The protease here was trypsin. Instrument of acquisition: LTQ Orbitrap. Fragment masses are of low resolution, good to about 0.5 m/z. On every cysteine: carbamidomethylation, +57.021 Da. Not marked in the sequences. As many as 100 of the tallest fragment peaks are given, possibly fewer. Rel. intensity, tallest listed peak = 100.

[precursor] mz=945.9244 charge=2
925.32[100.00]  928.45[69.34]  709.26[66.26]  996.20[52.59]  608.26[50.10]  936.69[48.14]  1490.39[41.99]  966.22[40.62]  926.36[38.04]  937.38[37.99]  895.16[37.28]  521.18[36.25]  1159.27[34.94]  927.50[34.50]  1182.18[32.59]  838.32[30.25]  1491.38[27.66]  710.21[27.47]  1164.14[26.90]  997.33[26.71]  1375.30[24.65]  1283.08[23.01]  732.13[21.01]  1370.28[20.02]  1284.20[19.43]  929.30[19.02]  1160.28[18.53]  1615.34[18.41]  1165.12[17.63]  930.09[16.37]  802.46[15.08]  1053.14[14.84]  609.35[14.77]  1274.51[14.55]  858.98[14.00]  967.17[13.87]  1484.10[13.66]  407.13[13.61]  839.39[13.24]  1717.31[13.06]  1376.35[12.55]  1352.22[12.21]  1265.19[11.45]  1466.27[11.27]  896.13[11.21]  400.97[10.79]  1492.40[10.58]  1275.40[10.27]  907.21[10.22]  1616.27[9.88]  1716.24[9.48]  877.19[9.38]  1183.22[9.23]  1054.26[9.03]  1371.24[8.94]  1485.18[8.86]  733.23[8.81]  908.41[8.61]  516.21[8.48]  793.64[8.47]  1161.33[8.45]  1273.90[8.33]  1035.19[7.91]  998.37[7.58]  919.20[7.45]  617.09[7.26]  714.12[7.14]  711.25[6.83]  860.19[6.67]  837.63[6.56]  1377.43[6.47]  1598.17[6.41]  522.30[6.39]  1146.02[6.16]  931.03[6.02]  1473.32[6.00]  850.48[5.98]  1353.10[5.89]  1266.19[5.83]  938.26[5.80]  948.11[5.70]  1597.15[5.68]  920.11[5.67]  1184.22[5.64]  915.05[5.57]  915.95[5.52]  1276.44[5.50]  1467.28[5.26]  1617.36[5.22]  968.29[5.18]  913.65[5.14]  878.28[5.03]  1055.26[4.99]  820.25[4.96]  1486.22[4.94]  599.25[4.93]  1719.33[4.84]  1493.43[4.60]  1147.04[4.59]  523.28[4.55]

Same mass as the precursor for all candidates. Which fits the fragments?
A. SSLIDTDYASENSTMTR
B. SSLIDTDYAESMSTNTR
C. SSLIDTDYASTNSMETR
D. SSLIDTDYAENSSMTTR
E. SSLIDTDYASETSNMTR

Answer: E
b and y ions that find a matching peak: 21 for A, 18 for B, 19 for C, 16 for D and 25 for E.

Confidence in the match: confident
Peak identities: 400.97 (b4); 407.13 (y3); 516.21 (b5); 521.18 (y4); 522.30 (y4 isotope); 599.25 (b6-H2O); 608.26 (y5); 609.35 (y5 isotope); 617.09 (b6); 709.26 (y6); 710.21 (y6 isotope); 714.12 (b7-H2O); 732.13 (b7); 733.23 (b7 isotope); 802.46 (y14 2+); 820.25 (y7-H2O); 838.32 (y7); 839.39 (y7 isotope); 858.98 (y15 2+); 877.19 (b8-H2O); 878.28 (b8-H2O isotope); 895.16 (b8); 896.13 (b8 isotope); 907.21 (y8-H2O); 925.32 (y8); 926.36 (y8 isotope); 936.69 (precursor-H2O 2+); 948.11 (b9-H2O); 966.22 (b9); 967.17 (b9 isotope); 996.20 (y9); 997.33 (y9 isotope); 1035.19 (b10-H2O); 1053.14 (b10); 1054.26 (b10 isotope); 1159.27 (y10); 1160.28 (y10 isotope); 1182.18 (b11); 1183.22 (b11 isotope); 1274.51 (y11); 1275.40 (y11 isotope); 1370.28 (b13); 1371.24 (b13 isotope); 1375.30 (y12); 1376.35 (y12 isotope); 1473.32 (y13-NH3); 1490.39 (y13); 1491.38 (y13 isotope); 1615.34 (b15); 1616.27 (b15 isotope)